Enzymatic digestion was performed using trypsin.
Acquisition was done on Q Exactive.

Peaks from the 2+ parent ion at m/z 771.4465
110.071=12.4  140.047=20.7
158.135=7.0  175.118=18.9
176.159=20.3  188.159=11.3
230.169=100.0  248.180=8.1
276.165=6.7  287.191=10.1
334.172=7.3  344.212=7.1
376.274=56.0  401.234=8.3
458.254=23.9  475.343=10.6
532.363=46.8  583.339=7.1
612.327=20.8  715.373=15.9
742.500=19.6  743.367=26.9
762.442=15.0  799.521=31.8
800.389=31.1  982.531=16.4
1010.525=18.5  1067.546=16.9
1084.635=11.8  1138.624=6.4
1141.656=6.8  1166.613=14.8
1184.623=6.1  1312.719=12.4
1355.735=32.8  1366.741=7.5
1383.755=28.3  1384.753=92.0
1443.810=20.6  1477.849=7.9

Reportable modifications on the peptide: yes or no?
Yes, it carries a TMT 6/10/11-plex tag on the N-terminus and a TMT 6/10/11-plex tag on K13.

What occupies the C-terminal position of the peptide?
Lysine [K].

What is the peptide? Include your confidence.
[+229.1629]-GGGGPGMGPIGVK[+229.1629]
Estimated confidence: 0.99

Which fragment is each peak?
230.169 intact tag; 287.191 b1+; 344.212 b2+; 376.274 y1+; 401.234 b3+; 458.254 b4+; 475.343 y2+; 532.363 y3+; 612.327 b6+; 715.373 a7+; 742.500 y5+; 743.367 b7+; 762.442 precursor-H2O++; 799.521 y6+; 800.389 b8+; 982.531 a10+; 1010.525 b10+; 1067.546 b11+; 1084.635 y9+; 1138.624 a12+; 1141.656 y10+; 1166.613 b12+

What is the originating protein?
glycine dehydrogenase (aminomethyl-transferring) (NEMVEDRAFT_v1g173380, A7SR35), residues 314 to 326.

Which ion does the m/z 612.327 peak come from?
The ion observed at m/z 612.327 is b6+. It represents the first 6 residues (GGGGPG), charge 1+.